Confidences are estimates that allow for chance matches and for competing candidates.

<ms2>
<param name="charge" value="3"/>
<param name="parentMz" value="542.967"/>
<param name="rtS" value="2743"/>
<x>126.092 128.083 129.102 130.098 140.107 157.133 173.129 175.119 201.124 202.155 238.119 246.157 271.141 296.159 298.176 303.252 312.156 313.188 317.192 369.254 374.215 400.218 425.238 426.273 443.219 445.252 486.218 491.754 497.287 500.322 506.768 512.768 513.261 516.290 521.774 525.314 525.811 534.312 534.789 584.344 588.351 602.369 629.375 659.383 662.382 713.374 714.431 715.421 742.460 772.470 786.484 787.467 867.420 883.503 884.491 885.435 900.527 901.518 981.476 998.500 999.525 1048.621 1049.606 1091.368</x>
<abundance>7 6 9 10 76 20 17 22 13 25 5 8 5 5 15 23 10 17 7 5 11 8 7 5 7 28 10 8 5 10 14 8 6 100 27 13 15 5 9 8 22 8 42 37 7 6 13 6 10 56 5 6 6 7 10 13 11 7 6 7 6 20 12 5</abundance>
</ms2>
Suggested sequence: NTK(prop)K(prop)EGDLIAAQAR (0.70); anything else (0.30)
Peak assignments:
- 175.119: y1
- 246.157: y2
- 374.215: y3
- 445.252: y4
- 516.290: y5
- 629.375: y6
- 742.460: y7
- 400.218: b3
- 584.344: b4
- 713.374: b5
- 885.435: b7
- 443.219: b7^2+
- 867.420: b7-18
- 981.476: b8-17
- 271.141: int. AAQ
- 486.218: int. K(prop)EGD

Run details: The origin of the sample is Homo sapiens. Sample details: run type: blank. Cleaved with trypsin. Instrument: Q Exactive HF, HCD.